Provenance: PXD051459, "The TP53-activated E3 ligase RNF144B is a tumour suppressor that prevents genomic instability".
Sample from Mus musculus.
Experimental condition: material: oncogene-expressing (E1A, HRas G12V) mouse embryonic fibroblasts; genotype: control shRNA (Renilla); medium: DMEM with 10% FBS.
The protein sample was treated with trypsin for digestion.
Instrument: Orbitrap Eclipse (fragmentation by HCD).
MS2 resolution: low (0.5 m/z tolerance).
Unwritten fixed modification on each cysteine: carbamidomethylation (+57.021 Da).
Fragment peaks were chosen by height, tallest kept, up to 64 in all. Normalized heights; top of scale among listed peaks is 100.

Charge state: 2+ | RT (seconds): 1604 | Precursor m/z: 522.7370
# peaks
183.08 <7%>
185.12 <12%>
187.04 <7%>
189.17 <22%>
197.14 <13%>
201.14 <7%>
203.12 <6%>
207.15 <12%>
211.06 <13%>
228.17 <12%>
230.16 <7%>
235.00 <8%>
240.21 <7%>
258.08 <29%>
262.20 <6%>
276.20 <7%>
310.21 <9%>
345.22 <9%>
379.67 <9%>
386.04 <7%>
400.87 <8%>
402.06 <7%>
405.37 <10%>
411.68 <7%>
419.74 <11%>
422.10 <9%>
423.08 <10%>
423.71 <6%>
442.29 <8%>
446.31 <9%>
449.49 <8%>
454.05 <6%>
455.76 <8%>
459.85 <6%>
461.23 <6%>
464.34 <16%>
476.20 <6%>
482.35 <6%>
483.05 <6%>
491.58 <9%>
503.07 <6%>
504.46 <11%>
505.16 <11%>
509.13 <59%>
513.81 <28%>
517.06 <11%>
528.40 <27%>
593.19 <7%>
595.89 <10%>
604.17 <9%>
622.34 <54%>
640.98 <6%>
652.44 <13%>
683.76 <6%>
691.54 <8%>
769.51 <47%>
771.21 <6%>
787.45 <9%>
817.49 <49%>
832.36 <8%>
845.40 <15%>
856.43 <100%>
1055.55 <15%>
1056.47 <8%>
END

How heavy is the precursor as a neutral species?
1043.459 Da, from (m/z − 1.00728) × 2.

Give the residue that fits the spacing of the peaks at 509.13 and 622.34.
Delta = 113.21; match: leucine or isoleucine (L/I) (residue mass 113.08).

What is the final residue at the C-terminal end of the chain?
Lysine, symbol K.

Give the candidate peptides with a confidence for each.
STSFISCDK
Est. probability: 0.99
Alternatives: none close

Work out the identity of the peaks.
189.17 b2; 258.08 b3-H2O; 262.20 y2; 276.20 b3; 405.37 b4-H2O or y3-NH3; 422.10 y3; 423.08 b4; 509.13 y4; 513.81 parent-H2O(2+); 622.34 y5; 769.51 y6; 856.43 y7

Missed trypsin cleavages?
Missed sites: 0.